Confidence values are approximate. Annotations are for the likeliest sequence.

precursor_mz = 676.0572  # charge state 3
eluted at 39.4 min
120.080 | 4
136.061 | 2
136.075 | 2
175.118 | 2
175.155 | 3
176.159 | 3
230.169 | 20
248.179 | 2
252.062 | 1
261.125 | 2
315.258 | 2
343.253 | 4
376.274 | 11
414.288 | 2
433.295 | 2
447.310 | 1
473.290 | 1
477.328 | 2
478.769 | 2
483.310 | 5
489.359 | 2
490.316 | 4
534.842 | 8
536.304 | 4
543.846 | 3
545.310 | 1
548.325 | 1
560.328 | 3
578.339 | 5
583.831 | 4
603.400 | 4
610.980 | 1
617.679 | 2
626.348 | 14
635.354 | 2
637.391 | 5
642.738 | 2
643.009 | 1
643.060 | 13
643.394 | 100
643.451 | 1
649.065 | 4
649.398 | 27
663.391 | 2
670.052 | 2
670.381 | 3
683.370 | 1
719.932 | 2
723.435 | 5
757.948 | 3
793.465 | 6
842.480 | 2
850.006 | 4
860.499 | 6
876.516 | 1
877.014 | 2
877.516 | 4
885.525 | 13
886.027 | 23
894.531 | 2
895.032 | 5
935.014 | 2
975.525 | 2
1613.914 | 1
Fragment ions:
376.274: y1
490.316: y2
603.400: y3
860.499: y5
975.525: y6
723.435: y8^2
343.253: b1
414.288: b2
583.831: b6^2
473.290: y2-NH3
757.948: y9-H3PO4^2
793.465: y10-H3PO4^2
483.310: b3-H3PO4
477.328: b5-H3PO4^2
534.842: b6-H3PO4^2
663.391: b8-H3PO4^2
719.932: b9-H3PO4^2
315.258: a1
643.394: precursor-H3PO4^3
670.052: precursor-H2O^3
670.381: precursor-NH3^3
230.169: cleaved tag
Proposed peptide: (+229.16)-LAS(+79.97)LK(+229.16)DQEINK(+229.16), very strong, 99%
Theoretical neutral mass: 2025.1480 Da | Precursor mass error: +0.9 ppm | Share of listed intensity explained: 53% | Backbone bonds with an ion: 8 of 10 | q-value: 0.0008 | Species: Clostridium acetobutylicum | Precursor neutral mass: 2025.150 Da | Order taken from the database: L4-K5, Q7-E8

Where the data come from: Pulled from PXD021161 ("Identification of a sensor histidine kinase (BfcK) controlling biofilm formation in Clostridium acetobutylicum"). Source species: Clostridium acetobutylicum. Phosphoproteomic comparison of Clostridium acetobutylicum strains, including a histidine kinase (bfcK) disruptant that loses biofilm formation, grown in P2 medium. Cells were sampled at 12 h (exponential) and 36 h (solventogenesis) and analysed by TMT-labelled proteomics and phosphoproteomics. The sample: medium: P2 fermentation medium. The protein sample was treated with trypsin for digestion. Data were collected with HCD fragmentation on Q Exactive.